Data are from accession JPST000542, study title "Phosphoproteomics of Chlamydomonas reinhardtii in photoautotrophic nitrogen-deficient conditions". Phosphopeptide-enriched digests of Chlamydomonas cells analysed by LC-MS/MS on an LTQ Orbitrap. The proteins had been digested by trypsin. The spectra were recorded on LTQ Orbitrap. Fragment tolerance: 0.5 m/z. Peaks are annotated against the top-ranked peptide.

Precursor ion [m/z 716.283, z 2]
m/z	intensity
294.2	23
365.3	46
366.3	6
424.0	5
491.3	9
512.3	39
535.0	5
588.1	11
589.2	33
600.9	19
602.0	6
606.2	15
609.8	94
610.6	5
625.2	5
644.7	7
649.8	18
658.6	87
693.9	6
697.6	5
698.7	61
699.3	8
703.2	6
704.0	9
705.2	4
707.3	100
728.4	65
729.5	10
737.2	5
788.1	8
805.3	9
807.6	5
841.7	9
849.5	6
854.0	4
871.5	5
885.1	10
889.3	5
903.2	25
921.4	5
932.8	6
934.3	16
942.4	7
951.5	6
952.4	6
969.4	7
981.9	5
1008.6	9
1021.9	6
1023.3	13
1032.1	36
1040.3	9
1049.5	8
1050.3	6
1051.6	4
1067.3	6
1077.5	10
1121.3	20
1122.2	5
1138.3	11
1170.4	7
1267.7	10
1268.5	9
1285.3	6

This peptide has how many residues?
11 residues in total.

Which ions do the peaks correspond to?
294.2 -> y2 +FK; 365.3 -> y3 +A; 512.3 -> y4 +F; 728.4 -> y6 +DT; 841.7 -> y7 +I; 1008.6 -> y8 +S[Phospho]; 588.1 -> y9++ +S[Phospho]; 424.0 -> b3 +QQS[Phospho]; 1067.3 -> b8; 1138.3 -> b9 +A; 1077.5 -> y9-H3PO4; 606.2 -> b5-H3PO4; 969.4 -> b8-H3PO4; 1040.3 -> b9-H3PO4; 707.3 -> prec-H2O++; 366.3 -> y3 isotope; 729.5 -> y6 isotope

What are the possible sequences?
QQS[Phospho]S[Phospho]IDTFAFK
Certainty: secure, 99%